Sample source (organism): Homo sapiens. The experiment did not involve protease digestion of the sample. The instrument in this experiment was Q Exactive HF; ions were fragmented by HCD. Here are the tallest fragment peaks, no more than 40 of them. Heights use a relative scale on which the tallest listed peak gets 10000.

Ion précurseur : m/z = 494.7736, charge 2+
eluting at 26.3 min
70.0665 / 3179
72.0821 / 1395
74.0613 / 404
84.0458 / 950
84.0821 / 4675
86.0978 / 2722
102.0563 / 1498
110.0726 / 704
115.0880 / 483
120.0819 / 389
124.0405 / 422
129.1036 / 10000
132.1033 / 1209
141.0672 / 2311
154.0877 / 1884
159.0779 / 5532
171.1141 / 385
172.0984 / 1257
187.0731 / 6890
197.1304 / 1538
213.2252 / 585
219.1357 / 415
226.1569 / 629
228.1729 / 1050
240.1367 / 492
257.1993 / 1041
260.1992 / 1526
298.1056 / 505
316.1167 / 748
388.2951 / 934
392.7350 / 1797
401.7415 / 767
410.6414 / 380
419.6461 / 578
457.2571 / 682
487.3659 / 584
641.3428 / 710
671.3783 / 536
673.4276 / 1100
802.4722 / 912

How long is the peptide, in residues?
The peptide is 9 residues long.

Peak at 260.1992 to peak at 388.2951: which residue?
Measured gap 128.0959 versus residue mass 128.0950: a match to lysine (K).

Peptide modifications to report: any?
Negative.

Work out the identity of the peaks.
y1: 132.10
y2: 260.20
y3: 388.30
y4: 487.37
y6: 673.43
y7: 802.47
y7²⁺: 401.74
b2: 187.07
b3: 316.12
y7-H2O²⁺: 392.74
y8-H2O²⁺: 457.26
b3-H2O: 298.11
a2: 159.08
internal VK: 228.17
internal KK: 257.20
imm(V): 72.08
imm(E-H2O): 84.05
imm(K-NH3): 84.08
imm(L/I): 86.10
imm(E): 102.06

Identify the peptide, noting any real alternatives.
GEEGEVKKL (confident, 99%)

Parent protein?
Protein SCAF11 (SCAF11, Q99590), residues 487 to 495.

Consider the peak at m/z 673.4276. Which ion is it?
m/z 673.4276: y6, the last 6 residues (GEVKKL), charge 1+.